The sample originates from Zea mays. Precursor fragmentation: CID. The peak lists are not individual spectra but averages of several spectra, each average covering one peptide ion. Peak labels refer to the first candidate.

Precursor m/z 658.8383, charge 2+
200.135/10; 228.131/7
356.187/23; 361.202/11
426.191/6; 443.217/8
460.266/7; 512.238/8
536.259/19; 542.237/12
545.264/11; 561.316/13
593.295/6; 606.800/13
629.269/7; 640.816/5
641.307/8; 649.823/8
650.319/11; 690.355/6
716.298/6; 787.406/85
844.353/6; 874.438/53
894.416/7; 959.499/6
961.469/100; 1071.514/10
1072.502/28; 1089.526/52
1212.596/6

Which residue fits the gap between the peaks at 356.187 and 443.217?
The two peaks differ by 87.030; this matches serine (S), residue mass 87.032.

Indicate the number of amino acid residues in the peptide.
Peptide length = 12 residues.

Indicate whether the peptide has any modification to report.
No.

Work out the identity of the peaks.
y3 +DVK at 361.202; y4 +V at 460.266; y5 +T at 561.316; y6 +E at 690.355; y7 +P at 787.406; y8 +S at 874.438; y9 +S at 961.469; y10 +Q at 1089.526; y10 2+ at 545.264; b2 +NL at 228.131; b3 +Q at 356.187; b4 +S at 443.217; y10-NH3 at 1072.502; y10-H2O 2+ at 536.259; y11-NH3 2+ at 593.295; b4-NH3 at 426.191; b5-H2O at 512.238; a2 at 200.135; p-H2O 2+ at 649.823; p-NH3 2+ at 650.319; PETVD internal at 542.237; PETVDV internal at 641.307

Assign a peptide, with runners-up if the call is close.
  NLQSSPETVDVK (confidence 0.99)

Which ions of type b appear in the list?
b2, b3 and b4.

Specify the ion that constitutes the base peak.
m/z 961.469 is y9: the last 9 residues (SSPETVDVK), charge 1+.

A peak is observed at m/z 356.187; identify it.
Assignment for m/z 356.187: b3, i.e. the first 3 residues (NLQ), charge 1+.

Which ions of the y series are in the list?
y3, y4, y5, y6, y7, y8, y9 and y10.